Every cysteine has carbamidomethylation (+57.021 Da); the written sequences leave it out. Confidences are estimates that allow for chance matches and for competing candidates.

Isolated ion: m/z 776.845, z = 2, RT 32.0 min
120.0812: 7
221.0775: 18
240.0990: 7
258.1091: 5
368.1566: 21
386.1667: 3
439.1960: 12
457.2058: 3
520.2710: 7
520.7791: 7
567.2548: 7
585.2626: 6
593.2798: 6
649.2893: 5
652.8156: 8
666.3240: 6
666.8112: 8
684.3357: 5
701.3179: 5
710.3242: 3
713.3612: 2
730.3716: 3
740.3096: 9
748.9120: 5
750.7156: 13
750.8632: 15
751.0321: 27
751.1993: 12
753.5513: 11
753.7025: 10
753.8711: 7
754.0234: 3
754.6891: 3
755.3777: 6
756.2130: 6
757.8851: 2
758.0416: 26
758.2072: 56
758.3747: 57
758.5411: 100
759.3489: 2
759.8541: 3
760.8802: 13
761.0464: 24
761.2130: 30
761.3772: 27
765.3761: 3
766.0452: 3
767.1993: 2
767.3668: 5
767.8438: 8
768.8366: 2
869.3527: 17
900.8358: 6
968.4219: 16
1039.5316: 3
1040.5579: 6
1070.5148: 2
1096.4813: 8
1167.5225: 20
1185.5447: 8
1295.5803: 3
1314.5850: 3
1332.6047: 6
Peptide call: EQQAQVEKEDFSD
Confidence: 0.99
Elemental formula: C64H97N17O28; Backbone bonds with an ion: 10 of 12; Protein: Splicing factor 3B subunit 2 (SF3B2, Q13435)
Fragment matches: 120.0812 = immonium F, 221.0775 = y2, 240.0990 = b2-18, 258.1091 = b2, 368.1566 = b3-18, 386.1667 = b3, 439.1960 = b4-18, 457.2058 = b4, 567.2548 = b5-18, 585.2626 = b5, 593.2798 = b10(2+), 666.3240 = b6-18, 666.8112 = b11(2+), 684.3357 = b6, 701.3179 = b12-18(2+), 710.3242 = b12(2+), 740.3096 = y6, 767.8438 = precursor-18(2+), 869.3527 = y7, 968.4219 = y8, 1070.5148 = b9, 1096.4813 = y9, 1167.5225 = y10, 1185.5447 = b10, 1295.5803 = y11, 1314.5850 = b11-18, 1332.6047 = b11

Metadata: Species sampled: Homo sapiens. The data were collected using HCD fragmentation.